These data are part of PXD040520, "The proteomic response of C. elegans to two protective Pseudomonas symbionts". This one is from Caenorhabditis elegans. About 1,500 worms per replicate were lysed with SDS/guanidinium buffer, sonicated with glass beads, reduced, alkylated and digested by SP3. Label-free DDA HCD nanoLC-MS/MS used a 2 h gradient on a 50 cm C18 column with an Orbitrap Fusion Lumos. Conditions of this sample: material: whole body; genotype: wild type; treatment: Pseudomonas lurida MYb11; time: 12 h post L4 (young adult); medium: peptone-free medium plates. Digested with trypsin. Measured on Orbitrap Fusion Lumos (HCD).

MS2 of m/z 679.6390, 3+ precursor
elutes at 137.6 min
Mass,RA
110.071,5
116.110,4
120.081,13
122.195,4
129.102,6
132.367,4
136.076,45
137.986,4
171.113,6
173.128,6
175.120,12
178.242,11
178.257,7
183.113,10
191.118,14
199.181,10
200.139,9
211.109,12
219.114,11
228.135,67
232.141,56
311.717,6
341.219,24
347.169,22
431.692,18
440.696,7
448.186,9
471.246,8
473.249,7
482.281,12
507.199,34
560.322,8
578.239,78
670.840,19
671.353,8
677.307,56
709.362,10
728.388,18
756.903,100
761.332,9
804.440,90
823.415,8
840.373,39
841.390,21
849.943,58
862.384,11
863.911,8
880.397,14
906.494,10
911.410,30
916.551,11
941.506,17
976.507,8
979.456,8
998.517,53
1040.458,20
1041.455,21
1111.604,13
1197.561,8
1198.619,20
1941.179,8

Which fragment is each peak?
175.120 y1 +R; 232.141 y2 +G; 347.169 y3 +N[Deamidated]; 507.199 y4 +C[Carbamidomethyl]; 578.239 y5 +A; 677.307 y6 +V; 840.373 y7 +Y; 911.410 y8 +A; 1040.458 y9 +E; 219.114 b2 +FA; 448.186 b5 +GGD; 1197.561 b12; 880.397 b9-H2O; 979.456 b10-H2O; 191.118 a2; 120.081 immonium F; 136.076 immonium Y; 1041.455 y9 M+1

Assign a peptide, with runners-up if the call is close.
FAGGDFTTTVEAYVAC[Carbamidomethyl]N[Deamidated]GR
Posterior probability: 0.99

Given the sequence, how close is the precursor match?
Computed m/z 679.6388, giving +0.3 ppm error.

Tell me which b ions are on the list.
b2, b5 and b12.

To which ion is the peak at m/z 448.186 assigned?
m/z 448.186 is assigned as b5, that is, the first 5 residues (FAGGD), charge 1+.